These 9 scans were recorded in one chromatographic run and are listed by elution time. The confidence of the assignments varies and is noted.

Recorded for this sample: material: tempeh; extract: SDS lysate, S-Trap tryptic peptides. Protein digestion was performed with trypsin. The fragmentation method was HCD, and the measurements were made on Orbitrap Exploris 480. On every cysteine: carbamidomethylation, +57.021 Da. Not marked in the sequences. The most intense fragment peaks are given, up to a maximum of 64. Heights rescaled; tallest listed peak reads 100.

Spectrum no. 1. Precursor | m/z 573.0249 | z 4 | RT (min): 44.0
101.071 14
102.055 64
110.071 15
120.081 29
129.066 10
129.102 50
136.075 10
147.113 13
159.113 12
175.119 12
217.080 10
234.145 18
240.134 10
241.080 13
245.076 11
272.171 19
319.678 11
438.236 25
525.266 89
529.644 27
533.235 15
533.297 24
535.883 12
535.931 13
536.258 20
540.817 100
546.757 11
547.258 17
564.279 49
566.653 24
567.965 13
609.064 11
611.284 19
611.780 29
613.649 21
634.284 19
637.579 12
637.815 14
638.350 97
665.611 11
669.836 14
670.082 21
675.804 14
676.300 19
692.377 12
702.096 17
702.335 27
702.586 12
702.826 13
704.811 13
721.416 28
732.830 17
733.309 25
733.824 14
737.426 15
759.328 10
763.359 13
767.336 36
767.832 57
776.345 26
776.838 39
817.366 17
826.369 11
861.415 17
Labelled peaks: 147.113 y1 +K, 234.145 y2 +S, 438.236 y4 +GF, 525.266 y5 +S, 638.350 y6 +L, 319.678 y6++, 737.426 y7 +V, 547.258 b9++, 611.780 b10++ +E, 676.300 b11++ +E, 704.811 b12++ +G, 733.309 b13++ +G, 776.838 b14++ +S, 826.369 b15++ +V, 129.102 y1-H2O, 240.134 b2-NH3, 120.081 b2-H2O++, 767.832 b14-H2O++, 817.366 b15-H2O++, 101.071 Imm-Q, 102.055 Imm-E, 110.071 Imm-H
Sequence: KQGQHQQ[+0.9840]QEEEGGSVLSGFSK
Chance of being right: 20%
Runners-up: KQGQHQ[+0.9840]QQEEEGGSVLSGFSK (confidence 20%); KQGQHQQQ[+0.9840]EEEGGSVLSGFSK (confidence 20%); KQGQ[+0.9840]HQQQEEEGGSVLSGFSK (confidence 15%)
The doubt is over which residue is modified.

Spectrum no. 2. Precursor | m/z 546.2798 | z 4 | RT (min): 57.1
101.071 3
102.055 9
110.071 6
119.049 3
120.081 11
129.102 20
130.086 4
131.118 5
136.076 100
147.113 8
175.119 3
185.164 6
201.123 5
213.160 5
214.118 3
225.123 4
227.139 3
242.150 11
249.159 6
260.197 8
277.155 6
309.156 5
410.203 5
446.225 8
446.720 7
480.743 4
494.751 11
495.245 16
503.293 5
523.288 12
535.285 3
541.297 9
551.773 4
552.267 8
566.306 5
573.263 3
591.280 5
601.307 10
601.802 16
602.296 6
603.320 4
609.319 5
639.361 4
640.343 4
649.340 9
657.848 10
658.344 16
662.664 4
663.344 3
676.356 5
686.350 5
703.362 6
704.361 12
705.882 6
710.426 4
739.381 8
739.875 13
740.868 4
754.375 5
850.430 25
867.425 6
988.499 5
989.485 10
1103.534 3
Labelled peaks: 147.113 y1 +K, 260.197 y2 +L, 639.361 y5 +HQN, 754.375 y6 +D, 446.225 y7++ +H, 988.499 y8 +P, 494.751 y8++, 1103.534 y9 +N[+0.9840], 552.267 y9++, 601.802 y10++ +V, 658.344 y11++ +L, 739.875 y12++ +Y, 541.297 b6, 704.361 b7 +Y, 867.425 b8 +Y, 129.102 y1-H2O, 130.086 y1-NH3, 649.340 y11-H2O++, 523.288 b6-H2O, 686.350 b7-H2O, 185.164 LV-CO internal, 213.160 LV internal, 249.159 YL-CO internal, 277.155 YL internal, 591.280 PAGTTY internal, 101.071 Imm-Q, 110.071 Imm-H, 136.076 Imm-Y
Sequence: IPAGTTYYLVN[+0.9840]PHDHQNLK
Chance of being right: 70%
Runners-up: IPAGTTYYLVNPHDHQN[+0.9840]LK (confidence 15%)
The doubt is over which residue is modified.

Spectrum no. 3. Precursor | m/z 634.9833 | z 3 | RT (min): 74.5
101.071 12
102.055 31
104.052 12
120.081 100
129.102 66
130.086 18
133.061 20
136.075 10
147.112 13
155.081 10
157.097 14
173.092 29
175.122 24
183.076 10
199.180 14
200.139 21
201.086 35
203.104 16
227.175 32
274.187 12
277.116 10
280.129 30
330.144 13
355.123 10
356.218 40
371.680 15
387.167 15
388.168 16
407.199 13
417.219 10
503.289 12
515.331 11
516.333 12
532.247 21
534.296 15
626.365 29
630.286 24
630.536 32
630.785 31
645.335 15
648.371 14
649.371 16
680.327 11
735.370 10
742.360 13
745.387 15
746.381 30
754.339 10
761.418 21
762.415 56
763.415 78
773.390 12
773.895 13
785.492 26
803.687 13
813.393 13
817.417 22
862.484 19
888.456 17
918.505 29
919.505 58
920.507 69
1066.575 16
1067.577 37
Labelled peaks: 175.122 y1 +R, 417.219 y3 +QN, 532.247 y4 +N[+0.9840], 645.335 y5 +L, 746.381 y6 +T, 817.417 y7 +A, 888.456 y8 +A, 745.387 y15++, 773.895 y16++ +G, 203.104 b2 +TT, 742.360 b9, 101.071 Imm-Q, 104.052 Imm-M
Sequence: TTPGGVAASMAAAATLN[+0.9840]QNR
Chance of being right: 80%
Runners-up: TTPGGVAASMAAAATLNQN[+0.9840]R (confidence 10%)
The doubt is over which residue is modified.

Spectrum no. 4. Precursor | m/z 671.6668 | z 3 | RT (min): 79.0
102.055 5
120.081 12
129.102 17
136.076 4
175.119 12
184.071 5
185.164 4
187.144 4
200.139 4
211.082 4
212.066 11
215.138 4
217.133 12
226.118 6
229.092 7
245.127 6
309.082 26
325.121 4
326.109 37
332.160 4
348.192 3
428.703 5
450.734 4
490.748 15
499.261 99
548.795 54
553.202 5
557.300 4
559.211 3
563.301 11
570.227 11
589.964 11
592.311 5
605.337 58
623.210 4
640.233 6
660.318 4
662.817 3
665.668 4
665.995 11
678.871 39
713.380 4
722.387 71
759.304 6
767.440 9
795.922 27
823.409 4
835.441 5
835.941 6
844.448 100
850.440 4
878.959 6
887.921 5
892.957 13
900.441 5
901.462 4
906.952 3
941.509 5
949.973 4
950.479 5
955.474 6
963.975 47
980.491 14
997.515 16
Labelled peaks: 175.119 y1 +R, 450.734 y7++, 997.515 y8 +P, 499.261 y8++, 548.795 y9++ +V, 605.337 y10++ +L, 678.871 y11++ +F, 722.387 y12++ +S, 795.922 y13++ +F, 844.448 y14++ +P, 563.301 y14+++, 892.957 y15++ +N[-17.0265], 949.973 y16++ +N, 229.092 b2 +NN, 326.109 b3 +N[-17.0265], 570.227 b5 +PF, 980.491 y8-NH3, 490.748 y8-NH3++, 713.380 y12-H2O++, 835.441 y14-H2O++, 835.941 y14-NH3++, 211.082 b2-H2O, 212.066 b2-NH3, 309.082 b3-NH3, 553.202 b5-NH3, 640.233 b6-NH3, 665.668 precursor-H2O+++, 665.995 precursor-NH3+++, 217.133 PF-CO internal, 226.118 PQ internal, 245.127 PF internal, 332.160 PFS internal, 348.192 SFL internal, 592.311 PFSFL internal, 102.055 Imm-E, 120.081 Imm-F, 950.479 y16++ iso1
Sequence: NNN[-17.0265]PFSFLVPPQESQRR
Chance of being right: 75%
Runners-up: n/a

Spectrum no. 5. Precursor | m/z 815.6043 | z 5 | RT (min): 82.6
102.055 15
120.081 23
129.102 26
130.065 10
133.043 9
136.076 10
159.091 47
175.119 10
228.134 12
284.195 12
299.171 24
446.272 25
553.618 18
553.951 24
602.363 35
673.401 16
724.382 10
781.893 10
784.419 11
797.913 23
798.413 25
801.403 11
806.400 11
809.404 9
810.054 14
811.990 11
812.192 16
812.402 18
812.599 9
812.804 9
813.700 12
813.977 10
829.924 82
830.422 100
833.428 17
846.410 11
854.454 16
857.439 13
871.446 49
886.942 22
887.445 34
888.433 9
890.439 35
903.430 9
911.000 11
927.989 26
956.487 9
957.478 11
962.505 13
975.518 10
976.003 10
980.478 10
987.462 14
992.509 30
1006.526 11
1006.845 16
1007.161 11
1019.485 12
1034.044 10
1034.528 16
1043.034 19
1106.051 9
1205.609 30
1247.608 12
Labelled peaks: 175.119 y1 +R, 446.272 y4 +ALS, 602.363 y6 +GV, 673.401 y7 +A, 833.428 y8 +C, 1205.609 y11 +PFQ, 724.382 y13++ +NK, 846.410 y22+++, 228.134 b2 +LN, 299.171 b3 +A, 797.913 b15++, 871.446 b16++ +F, 927.989 b17++ +I, 992.509 b18++ +E, 1043.034 b19++ +T, 1034.528 b19-NH3++, 284.195 VAL internal, 102.055 Imm-E, 120.081 Imm-F, 133.043 Imm-C(cam), 159.091 Imm-W, 798.413 b15++ iso1
Sequence: LNALKPDNRIESEGGFIETWNQNNKPFQCAGVALSR
Chance of being right: 40%
Runners-up: n/a

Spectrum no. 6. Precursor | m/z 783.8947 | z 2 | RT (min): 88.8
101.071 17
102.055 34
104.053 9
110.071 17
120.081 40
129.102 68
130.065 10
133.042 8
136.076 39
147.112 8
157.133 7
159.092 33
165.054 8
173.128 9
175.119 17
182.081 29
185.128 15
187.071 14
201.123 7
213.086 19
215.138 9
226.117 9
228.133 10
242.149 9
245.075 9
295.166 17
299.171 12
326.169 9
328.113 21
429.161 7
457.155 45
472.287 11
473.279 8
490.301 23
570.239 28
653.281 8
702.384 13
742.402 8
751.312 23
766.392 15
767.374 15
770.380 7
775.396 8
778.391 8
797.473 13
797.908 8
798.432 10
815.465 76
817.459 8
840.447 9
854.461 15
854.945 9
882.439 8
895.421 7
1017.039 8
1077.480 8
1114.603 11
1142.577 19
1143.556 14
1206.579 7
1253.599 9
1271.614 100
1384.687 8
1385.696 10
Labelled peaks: 182.081 y1 +Y, 295.166 y2 +I, 751.312 y6, 490.301 b4, 702.384 b6 +PD, 815.465 b7 +I, 1142.577 b10 +PDD, 1271.614 b11 +E, 1384.687 b12 +I, 472.287 b4-H2O, 473.279 b4-NH3, 798.432 b7-NH3, 1253.599 b11-H2O, 326.169 PDI internal, 328.113 PDD internal, 457.155 PDDE internal, 570.239 PDDEI internal, 653.281 PDIPDD internal, 102.055 Imm-E, 120.081 Imm-F, 136.076 Imm-Y, 1385.696 b12 iso1
Sequence: KFLTPDIPDDEIY isolated at M+1
Chance of being right: 99%
Runners-up: n/a
Calculated monoisotopic mass: 1564.7661 Da
Share of listed intensity explained: 53%
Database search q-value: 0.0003

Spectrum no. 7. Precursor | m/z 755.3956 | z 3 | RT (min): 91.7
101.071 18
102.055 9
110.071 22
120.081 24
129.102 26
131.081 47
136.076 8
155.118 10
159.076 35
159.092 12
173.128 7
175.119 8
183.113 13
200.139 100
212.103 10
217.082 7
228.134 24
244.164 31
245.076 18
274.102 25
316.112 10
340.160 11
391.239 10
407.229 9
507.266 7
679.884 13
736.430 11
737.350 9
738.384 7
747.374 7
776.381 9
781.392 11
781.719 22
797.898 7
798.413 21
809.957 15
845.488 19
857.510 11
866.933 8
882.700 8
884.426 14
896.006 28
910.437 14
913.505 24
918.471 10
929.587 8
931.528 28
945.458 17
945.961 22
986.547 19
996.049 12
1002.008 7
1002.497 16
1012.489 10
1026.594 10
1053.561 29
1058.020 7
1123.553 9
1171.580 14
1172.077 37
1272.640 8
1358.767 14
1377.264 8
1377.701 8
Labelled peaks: 244.164 y2 +PK, 391.239 y3 +F, 929.587 y9, 1358.767 y13, 679.884 y13++, 736.430 y14++ +I, 809.957 y15++ +F, 845.488 y16++ +A, 896.006 y17++ +T, 931.528 y18++ +A, 996.049 y19++ +E, 1053.561 y20++ +D, 159.076 b2 +SA, 274.102 b3 +D, 129.102 y1-H2O, 1002.008 b20-H2O++, 1002.497 b20-NH3++, 131.081 a2, 316.112 ADE internal, 102.055 Imm-E, 120.081 Imm-F
Sequence: SADEATAFIGEN[+0.9840]KVAIVGVFPK
Chance of being right: 95%
Runners-up: n/a
Calculated monoisotopic mass: 2263.1736 Da
Share of listed intensity explained: 40%
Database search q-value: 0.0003

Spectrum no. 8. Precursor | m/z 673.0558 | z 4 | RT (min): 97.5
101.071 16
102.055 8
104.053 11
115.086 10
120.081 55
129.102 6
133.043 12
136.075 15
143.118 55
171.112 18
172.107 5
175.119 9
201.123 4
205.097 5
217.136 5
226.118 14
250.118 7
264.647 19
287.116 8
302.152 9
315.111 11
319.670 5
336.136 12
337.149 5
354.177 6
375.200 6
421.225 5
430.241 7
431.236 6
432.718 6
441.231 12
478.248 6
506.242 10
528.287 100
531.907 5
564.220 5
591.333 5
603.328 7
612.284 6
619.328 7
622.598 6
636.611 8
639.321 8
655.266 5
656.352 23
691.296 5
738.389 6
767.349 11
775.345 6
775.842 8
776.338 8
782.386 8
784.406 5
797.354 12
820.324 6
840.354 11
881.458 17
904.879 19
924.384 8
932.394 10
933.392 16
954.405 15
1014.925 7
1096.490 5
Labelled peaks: 175.119 y1 +R, 431.236 y3 +QQ, 528.287 y4 +P, 264.647 y4++, 656.352 y5 +Q, 784.406 y6 +Q, 881.458 y7 +P, 441.231 y7++, 954.405 y16++, 171.112 b2 +GI, 375.200 b4 +FG, 506.242 b5 +M, 619.328 b6 +I, 782.386 b7 +Y, 1096.490 b10 +PGC, 639.321 y5-NH3, 432.718 y7-NH3++, 143.118 a2, 478.248 a5, 591.333 a6, 205.097 FG internal, 226.118 PQ internal, 302.152 GMI internal, 315.111 PGC internal, 336.136 FGM internal, 354.177 PQQ internal, 101.071 Imm-Q, 102.055 Imm-E, 104.053 Imm-M, 120.081 Imm-F, 133.043 Imm-C(cam), 136.075 Imm-Y
Sequence: GIFGMIYPGCPSTFEEPQQPQQR, carrying a sodium ion in place of a proton (+21.982 Da) at an undetermined site
Chance of being right: 90%
Runners-up: n/a

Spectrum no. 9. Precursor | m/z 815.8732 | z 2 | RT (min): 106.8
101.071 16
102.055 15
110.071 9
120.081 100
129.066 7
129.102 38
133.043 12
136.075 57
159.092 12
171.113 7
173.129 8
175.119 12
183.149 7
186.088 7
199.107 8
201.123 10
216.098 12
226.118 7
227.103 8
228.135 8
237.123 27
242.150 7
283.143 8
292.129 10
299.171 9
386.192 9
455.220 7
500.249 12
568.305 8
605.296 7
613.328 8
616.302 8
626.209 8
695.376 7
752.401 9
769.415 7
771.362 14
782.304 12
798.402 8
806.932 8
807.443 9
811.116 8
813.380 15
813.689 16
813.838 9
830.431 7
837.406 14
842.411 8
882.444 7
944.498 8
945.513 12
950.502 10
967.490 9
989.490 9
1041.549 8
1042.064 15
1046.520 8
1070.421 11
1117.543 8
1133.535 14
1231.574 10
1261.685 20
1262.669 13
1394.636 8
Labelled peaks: 237.123 y2 +FA, 216.098 b2 +NT, 500.249 b5 +GNL, 613.328 b6 +L, 769.415 b8 +GV, 1231.574 b12, 1394.636 b13 +Y, 752.401 b8-NH3, 120.081 Imm-F, 133.043 Imm-C(cam), 136.075 Imm-Y
Sequence: NTGNLLGVCGMNYFA
Chance of being right: 70%
Runners-up: n/a